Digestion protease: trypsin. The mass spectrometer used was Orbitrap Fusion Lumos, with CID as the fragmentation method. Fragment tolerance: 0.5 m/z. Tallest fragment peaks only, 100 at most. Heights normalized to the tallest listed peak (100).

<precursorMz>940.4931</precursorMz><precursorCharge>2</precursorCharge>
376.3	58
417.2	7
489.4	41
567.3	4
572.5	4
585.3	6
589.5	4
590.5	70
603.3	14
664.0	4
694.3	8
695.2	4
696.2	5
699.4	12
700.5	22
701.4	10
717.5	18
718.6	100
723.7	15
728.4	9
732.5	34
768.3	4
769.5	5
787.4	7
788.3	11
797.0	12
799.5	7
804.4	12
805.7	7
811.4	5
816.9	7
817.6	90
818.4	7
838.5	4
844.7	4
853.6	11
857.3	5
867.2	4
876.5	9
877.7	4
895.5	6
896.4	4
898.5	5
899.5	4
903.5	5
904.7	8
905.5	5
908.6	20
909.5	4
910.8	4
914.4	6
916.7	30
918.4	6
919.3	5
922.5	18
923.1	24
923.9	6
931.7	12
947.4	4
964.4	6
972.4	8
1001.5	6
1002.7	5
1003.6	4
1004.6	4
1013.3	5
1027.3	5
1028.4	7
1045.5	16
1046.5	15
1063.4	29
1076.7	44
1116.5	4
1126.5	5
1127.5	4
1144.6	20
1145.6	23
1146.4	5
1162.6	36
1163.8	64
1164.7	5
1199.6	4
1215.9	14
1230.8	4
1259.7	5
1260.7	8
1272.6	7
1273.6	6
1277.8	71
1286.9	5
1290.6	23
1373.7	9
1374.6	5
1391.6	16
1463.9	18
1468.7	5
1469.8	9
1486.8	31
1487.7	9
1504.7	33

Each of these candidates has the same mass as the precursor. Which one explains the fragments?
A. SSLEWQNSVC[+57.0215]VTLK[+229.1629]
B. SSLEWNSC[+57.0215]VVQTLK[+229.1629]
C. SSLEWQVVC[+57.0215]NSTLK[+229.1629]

It's B: SSLEWNSC[+57.0215]VVQTLK[+229.1629]. Ion matches (b and y): 13 for A, 23 for B and 13 for C.

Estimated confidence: 99%
Marked peaks:
m/z 376.3: y1
m/z 417.2: b4
m/z 489.4: y2
m/z 572.5: y3-H2O
m/z 585.3: b5-H2O
m/z 590.5: y3
m/z 603.3: b5
m/z 699.4: b6-H2O
m/z 700.5: y4-H2O
m/z 701.4: y4-H2O iso1
m/z 717.5: b6
m/z 718.6: y4
m/z 732.5: y10(2+)
m/z 787.4: b7-NH3
m/z 797.0: y11(2+)
m/z 799.5: y5-H2O
m/z 804.4: b7
m/z 817.6: y5
m/z 818.4: y5 iso1
m/z 853.6: y12(2+)
m/z 916.7: y6
m/z 931.7: precursor-H2O(2+)
m/z 947.4: b8-NH3
m/z 964.4: b8
m/z 1045.5: b9-H2O
m/z 1063.4: b9
m/z 1076.7: y7
m/z 1144.6: b10-H2O
m/z 1145.6: b10-NH3 or y8-H2O
m/z 1162.6: b10
m/z 1163.8: y8
m/z 1164.7: y8 iso1
m/z 1259.7: y9-H2O
m/z 1260.7: y9-NH3
m/z 1272.6: b11-H2O
m/z 1277.8: y9
m/z 1290.6: b11
m/z 1373.7: b12-H2O
m/z 1391.6: b12
m/z 1463.9: y10
m/z 1486.8: b13-H2O
m/z 1504.7: b13